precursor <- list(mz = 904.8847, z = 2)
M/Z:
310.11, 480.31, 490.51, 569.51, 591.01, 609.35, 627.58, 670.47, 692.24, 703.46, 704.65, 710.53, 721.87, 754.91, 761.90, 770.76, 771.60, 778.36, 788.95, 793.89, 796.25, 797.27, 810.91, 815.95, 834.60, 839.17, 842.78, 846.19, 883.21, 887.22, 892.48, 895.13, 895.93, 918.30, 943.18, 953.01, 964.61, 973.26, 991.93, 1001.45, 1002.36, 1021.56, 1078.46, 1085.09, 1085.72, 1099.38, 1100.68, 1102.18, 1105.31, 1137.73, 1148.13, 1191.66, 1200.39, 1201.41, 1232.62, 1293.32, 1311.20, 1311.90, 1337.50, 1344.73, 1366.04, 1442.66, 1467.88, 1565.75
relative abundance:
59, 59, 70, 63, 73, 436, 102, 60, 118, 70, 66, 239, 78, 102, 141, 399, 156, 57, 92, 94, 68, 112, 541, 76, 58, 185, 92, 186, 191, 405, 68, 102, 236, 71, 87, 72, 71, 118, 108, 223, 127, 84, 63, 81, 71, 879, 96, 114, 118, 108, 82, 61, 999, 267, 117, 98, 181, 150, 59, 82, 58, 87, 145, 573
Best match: GIPVIETPDS(ph)DDDMPK
Match confidence: firm
PTMs: phosphorylation on S10 | Chemical formula: C73H118N17O32PS | Precursor error: -2.1 ppm | Explained intensity: 55% | Bond coverage: 7 of 15 | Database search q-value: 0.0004 | Neutral mass: 1807.755 Da
What each peak is:
b5: 480.31
b6: 609.35
b7: 710.53
y12++: 721.87
y14-H3PO4++: 770.76
y14-H2O++: 810.91
y7: 887.22
precursor-H2O++: 895.93
y9-H3PO4: 1001.45
y8: 1002.36
y9: 1099.38
y10: 1200.39
y10 13C: 1201.41
y12-H3PO4: 1344.73
y12: 1442.66
b14: 1565.75

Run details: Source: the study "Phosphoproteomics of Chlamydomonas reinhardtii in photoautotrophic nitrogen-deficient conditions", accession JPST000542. Cleaved with trypsin. These spectra were measured on LTQ Orbitrap. Fragments were measured at unit resolution, so match them within 0.5 m/z.